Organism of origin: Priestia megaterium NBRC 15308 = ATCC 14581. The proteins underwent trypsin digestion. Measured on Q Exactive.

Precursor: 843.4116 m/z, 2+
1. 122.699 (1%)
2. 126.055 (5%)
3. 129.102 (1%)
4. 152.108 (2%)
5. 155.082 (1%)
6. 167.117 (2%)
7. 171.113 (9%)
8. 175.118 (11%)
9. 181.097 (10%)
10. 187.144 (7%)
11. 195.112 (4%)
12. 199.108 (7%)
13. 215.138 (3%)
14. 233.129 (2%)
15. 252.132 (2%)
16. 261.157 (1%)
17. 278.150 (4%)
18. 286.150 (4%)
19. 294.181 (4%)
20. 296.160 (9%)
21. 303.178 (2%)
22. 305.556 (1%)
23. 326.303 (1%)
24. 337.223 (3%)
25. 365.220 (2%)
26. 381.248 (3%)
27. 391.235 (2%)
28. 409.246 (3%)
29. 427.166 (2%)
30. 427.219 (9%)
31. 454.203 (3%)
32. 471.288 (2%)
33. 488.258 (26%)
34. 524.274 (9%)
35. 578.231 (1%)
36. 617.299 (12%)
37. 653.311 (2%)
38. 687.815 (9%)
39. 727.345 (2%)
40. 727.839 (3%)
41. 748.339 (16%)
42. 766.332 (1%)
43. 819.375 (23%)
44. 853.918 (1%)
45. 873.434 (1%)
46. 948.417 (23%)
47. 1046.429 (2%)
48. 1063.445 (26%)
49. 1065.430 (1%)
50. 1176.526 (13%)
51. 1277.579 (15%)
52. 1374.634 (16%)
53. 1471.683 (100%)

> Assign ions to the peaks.
ion	m/z
y(1)	175.12
y(2)	303.18
y(4)	488.26
y(5)	617.30
y(6)	748.34
y(7)	819.38
y(8)	948.42
y(9)	1063.45
y(10)	1176.53
y(11)	1277.58
y(12)	1374.63
y(12)++	687.82
y(13)	1471.68
b(2)	215.14
b(4)	409.25
y(2)-NH3	286.15
y(13)-H2O++	727.35
b(3)-H2O	294.18
b(4)-H2O	391.24
a(2)	187.14
a(4)	381.25
PP-CO internal	167.12
TP-CO internal	171.11
TP-H2O internal	181.10
PP internal	195.11
TP internal	199.11
TPP-H2O internal	278.15
TPP internal	296.16
PTLD internal	427.22
PPTLD internal	524.27
PPTLDE internal	653.31

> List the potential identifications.
* LTPPTLDEAMEGQQR [99%]

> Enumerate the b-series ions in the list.
b2 and b4.

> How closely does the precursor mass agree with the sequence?
The computed m/z is 843.4118; the error is therefore -0.2 ppm.